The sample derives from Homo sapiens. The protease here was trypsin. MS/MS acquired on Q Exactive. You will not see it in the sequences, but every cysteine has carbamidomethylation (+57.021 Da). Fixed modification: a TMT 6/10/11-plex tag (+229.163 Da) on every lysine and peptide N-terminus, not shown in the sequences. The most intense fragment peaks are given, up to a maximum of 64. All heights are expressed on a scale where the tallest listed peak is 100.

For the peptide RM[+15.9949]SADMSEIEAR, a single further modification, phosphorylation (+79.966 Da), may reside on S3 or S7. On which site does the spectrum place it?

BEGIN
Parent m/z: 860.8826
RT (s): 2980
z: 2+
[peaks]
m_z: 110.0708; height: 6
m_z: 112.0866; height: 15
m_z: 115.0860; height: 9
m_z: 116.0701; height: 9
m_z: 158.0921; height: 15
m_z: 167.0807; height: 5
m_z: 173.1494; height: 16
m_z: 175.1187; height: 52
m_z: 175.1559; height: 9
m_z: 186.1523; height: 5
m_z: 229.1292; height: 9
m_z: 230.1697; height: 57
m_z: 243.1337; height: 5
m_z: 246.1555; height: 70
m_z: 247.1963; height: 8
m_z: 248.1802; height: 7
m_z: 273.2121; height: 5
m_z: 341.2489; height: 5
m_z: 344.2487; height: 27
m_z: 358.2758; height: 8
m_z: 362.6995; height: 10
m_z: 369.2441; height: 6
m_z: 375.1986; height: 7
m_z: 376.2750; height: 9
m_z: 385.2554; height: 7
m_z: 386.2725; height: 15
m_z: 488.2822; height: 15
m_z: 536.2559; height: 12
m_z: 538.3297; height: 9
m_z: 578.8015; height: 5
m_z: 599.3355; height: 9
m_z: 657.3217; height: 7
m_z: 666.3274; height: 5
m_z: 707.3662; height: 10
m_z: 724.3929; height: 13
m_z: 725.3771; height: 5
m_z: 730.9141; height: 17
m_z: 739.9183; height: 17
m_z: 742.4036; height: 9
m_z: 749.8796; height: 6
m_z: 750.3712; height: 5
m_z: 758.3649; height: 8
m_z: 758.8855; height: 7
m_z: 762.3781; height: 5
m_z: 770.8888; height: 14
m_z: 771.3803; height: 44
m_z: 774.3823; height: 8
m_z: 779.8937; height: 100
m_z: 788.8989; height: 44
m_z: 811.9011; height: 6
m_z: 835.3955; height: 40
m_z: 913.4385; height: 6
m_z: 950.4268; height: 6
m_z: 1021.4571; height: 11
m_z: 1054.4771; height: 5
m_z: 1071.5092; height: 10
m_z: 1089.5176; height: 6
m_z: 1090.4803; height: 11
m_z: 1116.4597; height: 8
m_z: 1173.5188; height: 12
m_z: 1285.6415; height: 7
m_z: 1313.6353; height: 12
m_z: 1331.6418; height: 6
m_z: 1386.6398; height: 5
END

Checked against y7 at 835.3955, y8 at 950.4268 and y9 at 1021.4571: S3 fits, no fit for S7. The site is S3, and the peptide is written RM[+15.9949]S[+79.9663]ADMSEIEAR.

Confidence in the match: 99%
Fragment annotation: {"246.16": "y2", "230.17": "cleaved tag", "175.12": "y1", "835.40": "y7", "158.09": "y1-NH3", "112.09": "Imm-R-NH3", "386.27": "b1", "488.28": "y4", "1021.46": "y9", "1090.48": "y10-H3PO4", "229.13": "y2-NH3", "358.28": "a1", "375.20": "y3", "811.90": "parent-H3PO4²⁺", "950.43": "y8"}